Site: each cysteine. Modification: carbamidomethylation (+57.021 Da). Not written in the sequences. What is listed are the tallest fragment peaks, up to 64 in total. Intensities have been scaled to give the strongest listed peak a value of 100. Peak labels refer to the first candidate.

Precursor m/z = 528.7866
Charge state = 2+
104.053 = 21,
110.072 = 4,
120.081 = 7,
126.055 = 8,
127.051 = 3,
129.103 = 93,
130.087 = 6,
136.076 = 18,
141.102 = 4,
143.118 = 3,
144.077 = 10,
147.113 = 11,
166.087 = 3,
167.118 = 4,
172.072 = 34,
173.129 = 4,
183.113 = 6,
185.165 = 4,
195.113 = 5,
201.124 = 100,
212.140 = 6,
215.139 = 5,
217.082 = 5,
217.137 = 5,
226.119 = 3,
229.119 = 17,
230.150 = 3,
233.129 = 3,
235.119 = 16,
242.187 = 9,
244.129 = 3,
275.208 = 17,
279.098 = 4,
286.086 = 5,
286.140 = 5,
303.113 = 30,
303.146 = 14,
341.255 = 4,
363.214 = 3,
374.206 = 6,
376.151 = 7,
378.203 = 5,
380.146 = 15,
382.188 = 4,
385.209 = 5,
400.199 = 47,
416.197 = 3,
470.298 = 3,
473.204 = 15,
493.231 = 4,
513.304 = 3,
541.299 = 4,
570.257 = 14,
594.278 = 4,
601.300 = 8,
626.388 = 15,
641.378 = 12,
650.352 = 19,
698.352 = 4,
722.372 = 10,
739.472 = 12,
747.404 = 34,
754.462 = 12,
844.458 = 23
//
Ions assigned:
y1 +F: 166.087
y2 +H: 303.146
y3 +P: 400.199
y5 +LK: 641.378
y6 +I: 754.462
b2 +NG: 172.072
b3 +M: 303.113
b4 +I: 416.197
y3-H2O: 382.188
b3-NH3: 286.086
a2: 144.077
internal KPH: 363.214
immonium M: 104.053
immonium H: 110.072
immonium F: 120.081
Likeliest peptide: NGMILKPHF
Estimated probability: 0.99
Molecular formula: C49H77N13O11S | Monoisotopic mass: 1055.5586 Da | Mass error: +0.0 ppm

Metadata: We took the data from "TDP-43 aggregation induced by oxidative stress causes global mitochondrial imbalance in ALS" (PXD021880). Source species: Mus musculus. Digest: trypsin. Source instrument: Q Exactive HF. Fragment m/z values are singly charged equivalents where a charge could be assigned, and as recorded otherwise.